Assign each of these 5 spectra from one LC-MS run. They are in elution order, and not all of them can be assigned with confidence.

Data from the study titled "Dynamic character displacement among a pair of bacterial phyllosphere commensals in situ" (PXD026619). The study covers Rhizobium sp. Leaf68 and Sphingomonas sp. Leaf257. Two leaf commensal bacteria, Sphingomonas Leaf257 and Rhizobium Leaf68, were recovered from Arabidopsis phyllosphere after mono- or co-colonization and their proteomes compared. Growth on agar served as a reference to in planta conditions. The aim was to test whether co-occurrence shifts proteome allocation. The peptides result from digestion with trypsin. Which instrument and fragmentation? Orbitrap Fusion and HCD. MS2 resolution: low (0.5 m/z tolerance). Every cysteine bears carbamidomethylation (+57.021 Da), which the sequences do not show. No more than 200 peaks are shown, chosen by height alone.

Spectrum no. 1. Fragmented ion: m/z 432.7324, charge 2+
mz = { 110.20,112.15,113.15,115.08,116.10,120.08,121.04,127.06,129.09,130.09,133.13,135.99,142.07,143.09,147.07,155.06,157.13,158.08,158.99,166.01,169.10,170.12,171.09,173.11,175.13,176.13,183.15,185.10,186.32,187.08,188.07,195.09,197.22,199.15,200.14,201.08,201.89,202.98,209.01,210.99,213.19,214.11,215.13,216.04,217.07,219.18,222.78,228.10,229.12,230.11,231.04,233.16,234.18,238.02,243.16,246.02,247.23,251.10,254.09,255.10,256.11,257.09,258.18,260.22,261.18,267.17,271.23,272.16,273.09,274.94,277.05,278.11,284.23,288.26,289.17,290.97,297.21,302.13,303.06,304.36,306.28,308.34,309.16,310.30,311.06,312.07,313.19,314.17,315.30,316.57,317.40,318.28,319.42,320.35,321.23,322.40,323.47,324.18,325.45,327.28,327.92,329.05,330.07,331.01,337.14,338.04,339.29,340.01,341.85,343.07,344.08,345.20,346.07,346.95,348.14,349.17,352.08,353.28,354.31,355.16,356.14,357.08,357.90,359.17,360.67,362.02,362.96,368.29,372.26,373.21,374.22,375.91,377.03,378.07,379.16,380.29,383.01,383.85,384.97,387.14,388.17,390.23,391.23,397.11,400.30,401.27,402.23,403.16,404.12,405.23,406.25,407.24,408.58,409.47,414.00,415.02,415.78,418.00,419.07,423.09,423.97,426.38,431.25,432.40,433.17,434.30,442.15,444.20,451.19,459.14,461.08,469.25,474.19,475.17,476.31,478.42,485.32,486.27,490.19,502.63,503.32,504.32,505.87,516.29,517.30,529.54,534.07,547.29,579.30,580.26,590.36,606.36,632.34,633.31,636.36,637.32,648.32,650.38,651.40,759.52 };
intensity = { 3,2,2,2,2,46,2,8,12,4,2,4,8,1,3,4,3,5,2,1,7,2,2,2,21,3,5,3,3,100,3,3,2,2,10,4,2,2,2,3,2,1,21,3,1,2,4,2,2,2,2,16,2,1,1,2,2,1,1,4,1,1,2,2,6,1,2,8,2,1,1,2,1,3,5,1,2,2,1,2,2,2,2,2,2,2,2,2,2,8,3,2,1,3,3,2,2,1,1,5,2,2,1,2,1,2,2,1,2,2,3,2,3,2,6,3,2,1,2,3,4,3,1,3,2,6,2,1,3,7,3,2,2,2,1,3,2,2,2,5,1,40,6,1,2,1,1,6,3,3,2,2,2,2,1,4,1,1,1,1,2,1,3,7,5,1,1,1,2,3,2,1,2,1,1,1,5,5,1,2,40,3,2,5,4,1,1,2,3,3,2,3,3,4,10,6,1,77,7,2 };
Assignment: DVFLTNR, probability 0.90
Modifications: none
Mass error: +0.2 ppm
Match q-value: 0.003
Annotated peaks:
ion	m/z
imm F	120.08
y1	175.13
a2	187.08
b2	215.13
y2	289.17
y3-H2O	372.26
y3	390.23
y3 isotope	391.23
y4-H2O	485.32
y4	503.32
y4 isotope	504.32
y5-H2O	632.34
y5	650.38
y5 isotope	651.40

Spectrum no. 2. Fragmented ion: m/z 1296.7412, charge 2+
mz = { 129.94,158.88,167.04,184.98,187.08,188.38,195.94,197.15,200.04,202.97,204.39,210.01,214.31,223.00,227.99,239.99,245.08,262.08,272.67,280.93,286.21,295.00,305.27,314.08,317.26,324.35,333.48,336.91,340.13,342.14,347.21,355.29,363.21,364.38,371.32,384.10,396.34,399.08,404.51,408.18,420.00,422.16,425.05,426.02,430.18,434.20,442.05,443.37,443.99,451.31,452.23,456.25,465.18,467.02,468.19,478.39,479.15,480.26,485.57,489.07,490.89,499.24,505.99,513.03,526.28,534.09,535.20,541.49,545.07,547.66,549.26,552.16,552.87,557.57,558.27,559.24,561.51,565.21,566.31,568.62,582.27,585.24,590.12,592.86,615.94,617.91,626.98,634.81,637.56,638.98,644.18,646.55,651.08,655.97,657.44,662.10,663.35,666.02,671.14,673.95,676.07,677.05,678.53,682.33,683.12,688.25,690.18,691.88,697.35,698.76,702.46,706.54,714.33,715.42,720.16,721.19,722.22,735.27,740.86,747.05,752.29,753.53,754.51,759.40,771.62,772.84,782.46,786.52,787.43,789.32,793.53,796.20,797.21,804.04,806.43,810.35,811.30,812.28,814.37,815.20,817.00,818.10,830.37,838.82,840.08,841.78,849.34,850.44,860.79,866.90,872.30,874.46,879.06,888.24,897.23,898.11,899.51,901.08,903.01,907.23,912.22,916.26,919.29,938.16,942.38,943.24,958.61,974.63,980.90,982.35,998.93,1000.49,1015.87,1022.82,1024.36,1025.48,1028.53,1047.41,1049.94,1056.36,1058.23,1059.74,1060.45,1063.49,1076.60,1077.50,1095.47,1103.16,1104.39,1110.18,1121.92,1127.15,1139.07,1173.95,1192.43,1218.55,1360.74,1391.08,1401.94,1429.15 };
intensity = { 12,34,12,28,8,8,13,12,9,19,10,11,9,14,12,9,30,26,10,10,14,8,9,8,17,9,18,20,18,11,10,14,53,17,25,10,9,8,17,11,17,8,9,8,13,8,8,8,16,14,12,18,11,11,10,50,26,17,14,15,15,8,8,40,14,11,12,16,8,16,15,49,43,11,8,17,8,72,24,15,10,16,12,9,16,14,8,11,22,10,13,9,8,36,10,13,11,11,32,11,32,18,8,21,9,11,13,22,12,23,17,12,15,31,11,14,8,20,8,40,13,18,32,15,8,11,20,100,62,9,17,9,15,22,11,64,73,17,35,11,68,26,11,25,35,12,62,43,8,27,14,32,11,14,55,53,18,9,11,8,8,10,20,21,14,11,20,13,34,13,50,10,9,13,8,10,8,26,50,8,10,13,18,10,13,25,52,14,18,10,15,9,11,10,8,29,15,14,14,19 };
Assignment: no reliable match

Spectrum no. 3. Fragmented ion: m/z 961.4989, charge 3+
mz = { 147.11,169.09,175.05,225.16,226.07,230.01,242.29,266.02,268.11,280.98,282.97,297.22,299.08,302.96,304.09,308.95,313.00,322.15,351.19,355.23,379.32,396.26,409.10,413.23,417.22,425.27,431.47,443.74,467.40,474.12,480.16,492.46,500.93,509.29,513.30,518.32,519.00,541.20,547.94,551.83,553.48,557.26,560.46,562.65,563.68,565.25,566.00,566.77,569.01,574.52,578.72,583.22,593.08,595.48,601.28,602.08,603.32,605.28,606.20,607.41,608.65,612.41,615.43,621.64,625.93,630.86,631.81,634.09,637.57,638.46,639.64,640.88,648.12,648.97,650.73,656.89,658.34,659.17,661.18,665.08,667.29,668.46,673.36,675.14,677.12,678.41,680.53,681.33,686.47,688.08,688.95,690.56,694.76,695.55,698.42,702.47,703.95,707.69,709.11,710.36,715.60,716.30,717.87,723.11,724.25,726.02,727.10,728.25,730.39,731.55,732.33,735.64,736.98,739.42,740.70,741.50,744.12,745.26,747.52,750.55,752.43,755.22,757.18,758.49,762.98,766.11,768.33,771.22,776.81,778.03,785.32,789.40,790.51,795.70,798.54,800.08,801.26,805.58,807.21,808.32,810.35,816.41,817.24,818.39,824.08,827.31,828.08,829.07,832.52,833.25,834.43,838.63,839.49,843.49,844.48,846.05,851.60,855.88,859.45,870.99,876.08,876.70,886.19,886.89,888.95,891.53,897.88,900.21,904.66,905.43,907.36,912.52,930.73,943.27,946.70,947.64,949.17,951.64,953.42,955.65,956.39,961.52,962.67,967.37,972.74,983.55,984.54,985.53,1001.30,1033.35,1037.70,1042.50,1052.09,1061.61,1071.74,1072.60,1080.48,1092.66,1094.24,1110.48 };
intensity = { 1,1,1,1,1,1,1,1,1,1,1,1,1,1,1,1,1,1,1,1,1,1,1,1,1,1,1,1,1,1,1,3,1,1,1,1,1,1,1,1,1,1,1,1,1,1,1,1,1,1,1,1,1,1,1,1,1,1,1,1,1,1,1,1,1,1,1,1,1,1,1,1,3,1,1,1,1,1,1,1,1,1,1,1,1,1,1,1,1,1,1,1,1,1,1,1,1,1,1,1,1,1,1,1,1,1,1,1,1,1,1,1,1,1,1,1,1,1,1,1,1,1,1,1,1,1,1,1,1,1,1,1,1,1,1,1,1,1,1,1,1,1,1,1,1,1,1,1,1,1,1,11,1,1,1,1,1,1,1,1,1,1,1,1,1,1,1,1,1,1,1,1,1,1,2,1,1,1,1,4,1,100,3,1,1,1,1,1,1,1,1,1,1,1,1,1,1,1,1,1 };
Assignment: no confident match

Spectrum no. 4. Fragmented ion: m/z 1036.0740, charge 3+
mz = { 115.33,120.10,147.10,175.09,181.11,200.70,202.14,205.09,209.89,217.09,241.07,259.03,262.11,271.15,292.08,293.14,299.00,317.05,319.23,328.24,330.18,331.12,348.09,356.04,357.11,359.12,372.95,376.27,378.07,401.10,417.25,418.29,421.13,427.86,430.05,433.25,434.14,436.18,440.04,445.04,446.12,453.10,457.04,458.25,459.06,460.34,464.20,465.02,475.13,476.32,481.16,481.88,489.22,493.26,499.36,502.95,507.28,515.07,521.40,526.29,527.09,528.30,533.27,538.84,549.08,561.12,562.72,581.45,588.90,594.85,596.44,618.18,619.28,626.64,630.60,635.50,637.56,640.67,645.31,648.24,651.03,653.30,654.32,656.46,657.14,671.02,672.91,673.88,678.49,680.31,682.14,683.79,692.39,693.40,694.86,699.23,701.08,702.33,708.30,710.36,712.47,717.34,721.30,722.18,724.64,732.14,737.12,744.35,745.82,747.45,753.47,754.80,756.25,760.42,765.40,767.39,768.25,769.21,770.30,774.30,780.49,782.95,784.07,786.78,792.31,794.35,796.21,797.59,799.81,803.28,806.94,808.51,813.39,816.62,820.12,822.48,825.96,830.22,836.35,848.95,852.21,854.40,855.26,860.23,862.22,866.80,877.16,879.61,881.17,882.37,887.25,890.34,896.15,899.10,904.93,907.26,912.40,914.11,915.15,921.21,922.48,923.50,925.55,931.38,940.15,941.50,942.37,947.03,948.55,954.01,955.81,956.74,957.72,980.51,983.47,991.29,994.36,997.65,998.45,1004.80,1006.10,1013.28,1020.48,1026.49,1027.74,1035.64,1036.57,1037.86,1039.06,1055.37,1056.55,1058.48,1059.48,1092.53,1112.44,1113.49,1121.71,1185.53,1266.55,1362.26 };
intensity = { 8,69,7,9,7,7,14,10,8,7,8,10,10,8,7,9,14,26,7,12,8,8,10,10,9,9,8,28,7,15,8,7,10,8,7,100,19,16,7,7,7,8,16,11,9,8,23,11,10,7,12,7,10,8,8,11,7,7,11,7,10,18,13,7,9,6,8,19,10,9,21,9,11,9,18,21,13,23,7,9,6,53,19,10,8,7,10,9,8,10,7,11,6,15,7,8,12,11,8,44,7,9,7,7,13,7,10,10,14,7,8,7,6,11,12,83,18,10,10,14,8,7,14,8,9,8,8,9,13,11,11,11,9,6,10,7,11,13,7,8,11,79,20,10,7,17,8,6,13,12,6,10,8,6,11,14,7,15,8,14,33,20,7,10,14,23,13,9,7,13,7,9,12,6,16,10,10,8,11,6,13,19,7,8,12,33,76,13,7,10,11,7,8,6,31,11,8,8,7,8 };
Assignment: no reliable match

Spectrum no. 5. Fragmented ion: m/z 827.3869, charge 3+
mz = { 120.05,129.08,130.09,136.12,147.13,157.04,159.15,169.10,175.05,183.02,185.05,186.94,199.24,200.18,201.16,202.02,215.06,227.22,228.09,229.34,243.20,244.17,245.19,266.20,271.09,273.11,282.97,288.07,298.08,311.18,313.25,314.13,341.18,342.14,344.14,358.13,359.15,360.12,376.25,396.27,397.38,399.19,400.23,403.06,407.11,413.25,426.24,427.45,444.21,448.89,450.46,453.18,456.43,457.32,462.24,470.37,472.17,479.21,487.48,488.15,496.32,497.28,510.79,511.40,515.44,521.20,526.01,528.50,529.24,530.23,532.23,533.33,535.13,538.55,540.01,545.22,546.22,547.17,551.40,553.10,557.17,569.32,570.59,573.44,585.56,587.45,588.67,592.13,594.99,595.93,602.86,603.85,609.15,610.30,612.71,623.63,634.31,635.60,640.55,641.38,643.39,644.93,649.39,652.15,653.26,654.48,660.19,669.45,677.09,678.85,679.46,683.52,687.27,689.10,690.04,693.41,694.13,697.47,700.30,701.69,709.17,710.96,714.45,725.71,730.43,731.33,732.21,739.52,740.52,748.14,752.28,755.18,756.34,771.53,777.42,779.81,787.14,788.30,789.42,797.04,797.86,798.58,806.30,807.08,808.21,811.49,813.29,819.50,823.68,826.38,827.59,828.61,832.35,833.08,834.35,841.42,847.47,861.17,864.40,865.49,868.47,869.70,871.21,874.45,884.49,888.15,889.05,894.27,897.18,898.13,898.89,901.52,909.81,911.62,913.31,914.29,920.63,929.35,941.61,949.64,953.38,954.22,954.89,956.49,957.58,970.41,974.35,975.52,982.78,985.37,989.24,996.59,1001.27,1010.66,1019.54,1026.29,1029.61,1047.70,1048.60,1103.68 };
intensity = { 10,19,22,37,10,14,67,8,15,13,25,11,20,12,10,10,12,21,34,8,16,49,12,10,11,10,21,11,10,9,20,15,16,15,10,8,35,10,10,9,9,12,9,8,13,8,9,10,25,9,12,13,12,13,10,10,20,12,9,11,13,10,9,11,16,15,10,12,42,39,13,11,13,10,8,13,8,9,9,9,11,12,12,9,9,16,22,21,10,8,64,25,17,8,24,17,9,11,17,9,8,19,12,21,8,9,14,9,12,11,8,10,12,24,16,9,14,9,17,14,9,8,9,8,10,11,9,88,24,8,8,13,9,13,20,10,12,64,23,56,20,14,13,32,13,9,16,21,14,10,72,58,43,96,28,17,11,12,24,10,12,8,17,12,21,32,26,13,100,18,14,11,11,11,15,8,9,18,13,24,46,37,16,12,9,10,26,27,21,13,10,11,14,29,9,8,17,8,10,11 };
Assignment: unknown